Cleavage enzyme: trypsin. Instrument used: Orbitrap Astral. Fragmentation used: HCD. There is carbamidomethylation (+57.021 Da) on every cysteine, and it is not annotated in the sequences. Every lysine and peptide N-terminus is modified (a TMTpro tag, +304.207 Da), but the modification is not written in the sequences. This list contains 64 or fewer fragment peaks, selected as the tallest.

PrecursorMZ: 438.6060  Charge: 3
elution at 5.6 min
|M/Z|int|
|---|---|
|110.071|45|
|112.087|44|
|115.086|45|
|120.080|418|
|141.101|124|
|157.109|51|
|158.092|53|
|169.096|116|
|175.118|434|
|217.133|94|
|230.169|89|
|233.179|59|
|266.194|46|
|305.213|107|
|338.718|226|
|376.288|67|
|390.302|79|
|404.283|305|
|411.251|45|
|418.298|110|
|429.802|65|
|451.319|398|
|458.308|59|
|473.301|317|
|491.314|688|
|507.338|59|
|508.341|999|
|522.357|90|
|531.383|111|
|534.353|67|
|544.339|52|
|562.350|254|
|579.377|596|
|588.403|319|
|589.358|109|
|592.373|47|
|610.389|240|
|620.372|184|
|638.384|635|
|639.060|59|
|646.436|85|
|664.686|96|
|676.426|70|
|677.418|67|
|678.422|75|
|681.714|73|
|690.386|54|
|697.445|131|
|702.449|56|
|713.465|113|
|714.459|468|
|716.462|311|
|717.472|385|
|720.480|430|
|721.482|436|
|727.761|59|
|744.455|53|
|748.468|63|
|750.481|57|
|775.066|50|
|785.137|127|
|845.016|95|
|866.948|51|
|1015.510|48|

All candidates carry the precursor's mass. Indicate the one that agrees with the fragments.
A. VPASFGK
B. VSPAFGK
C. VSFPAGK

Candidate C.

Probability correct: 0.99
Peak annotations: 120.08: F immonium, 141.10: internal PA-CO, 169.10: internal PA, 305.21: cleaved tag, 338.72: y4(2+), 376.29: a1, 404.28: b1, 451.32: y1, 473.30: b2-H2O, 491.31: b2, 508.34: y2, 562.35: y3-NH3, 579.38: y3, 610.39: a3, 620.37: b3-H2O, 638.38: b3, 676.43: y4